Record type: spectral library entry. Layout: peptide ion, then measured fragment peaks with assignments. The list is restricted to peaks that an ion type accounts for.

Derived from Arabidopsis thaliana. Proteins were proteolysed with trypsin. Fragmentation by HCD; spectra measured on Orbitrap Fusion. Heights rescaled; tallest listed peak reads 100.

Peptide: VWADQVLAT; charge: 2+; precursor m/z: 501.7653
84.044 6 imm. Q-NH3
86.096 100 imm. L/I
101.071 7 imm. Q
102.055 9 y1-H2O
120.065 71 y1
157.133 6 internal-LA-CO
159.092 20 imm. W
173.092 44 y2-H2O
185.128 11 internal-LA
191.102 42 y2
200.141 8 internal-QV-CO
228.133 11 internal-QV
244.093 14 internal-DQ
258.160 34 a2
286.154 23 b2
315.131 27 internal-ADQ
343.162 13 internal-DQV
357.189 5 b3
373.151 12 internal-WAD
414.199 45 internal-ADQV
472.218 9 b4
572.284 13 a5
583.243 11 b5-NH3
600.280 55 b5
682.319 8 b6-NH3
699.351 49 b6
Posterior probability: 99%

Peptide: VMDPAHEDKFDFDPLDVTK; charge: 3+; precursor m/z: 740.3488
110.071 23 imm. H
120.080 20 imm. F
129.102 17 y1-H2O
147.113 14 y1
203.121 90 a2
231.116 17 b2
248.161 36 y2
326.171 29 internal-DPL
346.142 17 b3
347.232 22 y3
462.256 18 y4
550.225 22 internal-PAHED
672.394 100 y6
934.481 21 y8
937.445 45 y16++
1049.501 19 y9
Posterior probability: 99%

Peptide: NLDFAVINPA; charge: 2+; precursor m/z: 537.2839
86.097 18 imm. L/I
187.110 100 y2
200.142 30 a2
228.137 22 b2
284.128 13 y3-NH3
301.154 10 y3
343.165 8 b3
433.214 8 internal-DFAV
561.276 10 b5
660.342 12 b6
Posterior probability: 99%

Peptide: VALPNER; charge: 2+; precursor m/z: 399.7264
72.081 43 imm. V
86.096 50 imm. L/I
112.087 1 imm. R-NH3
143.118 32 a2
158.092 2 y1-NH3
171.113 42 b2
175.119 19 y1
212.103 7 internal-PN
244.093 1 internal-NE
249.619 2 y4-NH3++
258.132 21 y4++
287.136 2 y2-NH3
304.162 4 y2
314.675 2 y5++
341.146 5 internal-PNE
418.205 10 y3
497.244 1 y4-H2O
498.231 15 y4-NH3
515.257 100 y4
611.313 3 y5-NH3
628.341 24 y5
699.378 22 y6
Posterior probability: 99%

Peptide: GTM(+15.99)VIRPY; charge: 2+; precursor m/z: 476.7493
86.096 84 imm. L/I
131.081 12 a2
136.076 9 imm. Y
159.076 21 b2
270.192 8 internal-IR
279.134 40 y2
288.102 12 b3-H2O
306.112 13 b3
369.264 9 internal-VIR
435.235 40 y3
444.751 18 precursor-CH4SO++
467.741 12 precursor-H2O++
548.320 87 y4
647.389 100 y5
730.425 41 y6-CH4SO
794.424 29 y6
Posterior probability: 99%

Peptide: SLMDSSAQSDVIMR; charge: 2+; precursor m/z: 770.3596
104.053 20 imm. M
173.128 100 a2
175.119 18 y1
201.123 66 b2
203.066 4 internal-DS
217.137 3 internal-LM-CO
219.080 6 internal-MD-CO
245.131 3 internal-LM
247.075 18 internal-MD
289.133 5 y2-NH3
306.159 18 y2
316.096 5 internal-MDS-H2O
332.164 6 b3
334.107 11 internal-MDS
360.159 5 internal-LMD
361.137 3 internal-DSSA
374.169 2 internal-SSAQ
419.244 18 y3
429.181 3 b4-H2O
447.191 9 b4
516.211 3 b5-H2O
518.312 30 y4
534.222 4 b5
633.338 15 y5
674.279 3 b7-H2O
720.371 60 y6
830.418 8 y7-H2O
831.403 8 y7-NH3
848.428 67 y7
902.440 3 y8-NH3
919.466 70 y8
988.494 4 y9-H2O
989.477 3 y9-NH3
1006.496 72 y9
1075.521 6 y10-H2O
1076.500 4 y10-NH3
1093.528 80 y10
1190.543 10 y11-H2O
1208.555 94 y11
1321.589 4 y12-H2O
1322.564 2 y12-NH3
1339.594 47 y12
Posterior probability: 99%